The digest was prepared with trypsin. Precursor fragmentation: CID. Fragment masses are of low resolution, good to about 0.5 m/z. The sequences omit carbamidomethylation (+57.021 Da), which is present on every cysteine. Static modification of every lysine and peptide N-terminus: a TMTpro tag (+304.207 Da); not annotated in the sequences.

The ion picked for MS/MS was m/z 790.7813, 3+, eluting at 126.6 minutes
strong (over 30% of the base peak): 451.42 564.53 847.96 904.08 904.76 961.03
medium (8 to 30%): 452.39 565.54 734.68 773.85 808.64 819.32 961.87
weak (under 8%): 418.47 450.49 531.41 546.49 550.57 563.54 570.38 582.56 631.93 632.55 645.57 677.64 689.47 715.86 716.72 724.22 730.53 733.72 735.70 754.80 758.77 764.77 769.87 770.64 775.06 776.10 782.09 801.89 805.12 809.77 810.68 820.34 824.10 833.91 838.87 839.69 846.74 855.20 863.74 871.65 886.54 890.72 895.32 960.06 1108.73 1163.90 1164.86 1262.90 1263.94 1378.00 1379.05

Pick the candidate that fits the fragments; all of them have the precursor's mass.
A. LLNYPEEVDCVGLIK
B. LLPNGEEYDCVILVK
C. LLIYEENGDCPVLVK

A, peptide LLNYPEEVDCVGLIK. b and y ions matched to peaks: 16 for A, 6 for B and 6 for C.

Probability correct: 0.99
Peaks accounted for:
b(1) 418.47
y(1) 451.42
y(1) 13C 452.39
b(2) 531.41
y(2) 564.53
y(2) 13C 565.54
b(7)^2+ 582.56
b(8)^2+ 631.93
b(3) 645.57
y(3) 677.64
b(9)^2+ 689.47
y(4) 734.68
y(4) 13C 735.70
y(11)-NH3^2+ 773.85
b(4) 808.64
b(4) 13C 809.77
b(11)^2+ 819.32
b(13)-H2O^2+ 895.32
b(13)^2+ 904.08
y(7) 1108.73
b(7) 1163.90
b(7) 13C 1164.86
b(8) 1262.90
b(8) 13C 1263.94